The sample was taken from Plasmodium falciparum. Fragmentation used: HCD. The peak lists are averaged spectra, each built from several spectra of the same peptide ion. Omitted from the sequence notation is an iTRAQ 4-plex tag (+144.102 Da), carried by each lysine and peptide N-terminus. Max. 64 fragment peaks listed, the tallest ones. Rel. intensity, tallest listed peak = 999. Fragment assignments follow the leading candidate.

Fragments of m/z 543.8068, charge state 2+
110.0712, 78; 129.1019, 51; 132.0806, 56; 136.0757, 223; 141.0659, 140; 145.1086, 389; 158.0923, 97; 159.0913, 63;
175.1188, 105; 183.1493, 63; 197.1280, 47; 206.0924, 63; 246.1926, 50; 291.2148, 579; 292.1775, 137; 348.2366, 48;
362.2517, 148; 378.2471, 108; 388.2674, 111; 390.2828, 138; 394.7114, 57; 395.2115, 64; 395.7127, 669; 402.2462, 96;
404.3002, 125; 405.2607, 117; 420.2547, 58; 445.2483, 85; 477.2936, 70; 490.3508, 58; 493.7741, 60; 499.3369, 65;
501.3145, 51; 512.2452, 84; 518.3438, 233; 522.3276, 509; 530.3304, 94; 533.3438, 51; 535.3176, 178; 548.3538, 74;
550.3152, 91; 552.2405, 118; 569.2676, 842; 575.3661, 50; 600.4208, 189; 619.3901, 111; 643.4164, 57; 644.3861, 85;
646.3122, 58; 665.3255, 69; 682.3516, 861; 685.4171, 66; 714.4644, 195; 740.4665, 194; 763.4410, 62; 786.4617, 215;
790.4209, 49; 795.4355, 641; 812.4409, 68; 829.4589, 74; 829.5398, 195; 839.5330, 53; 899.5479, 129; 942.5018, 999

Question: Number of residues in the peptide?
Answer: The peptide is 8 residues long.

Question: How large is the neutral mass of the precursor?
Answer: The calculation (m/z − 1.00728) × 2 returns 1085.599 Da.

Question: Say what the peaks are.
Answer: 682.3516 (y6+); 569.2676 (y5+); 795.4355 (y7+); 145.1086 (intact tag); 518.3438 (b3+); 136.0757 (Y immonium); 292.1775 (b1+); 552.2405 (y5-NH3+); 405.2607 (b2+); 175.1188 (y1+); 158.0923 (y1-NH3+); 644.3861 (b5-H2O+); 512.2452 (y4+); 665.3255 (y6-NH3+); 490.3508 (a3+); 575.3661 (b4+)

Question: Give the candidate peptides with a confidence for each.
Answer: FIIGSSYR (prob. 99%)

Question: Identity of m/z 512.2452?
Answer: That's y4+ at m/z 512.2452, in other words the last 4 residues (SSYR), charge 1+.

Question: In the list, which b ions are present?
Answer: b1, b2, b3 and b4.

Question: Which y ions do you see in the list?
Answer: y1, y4, y5, y6 and y7.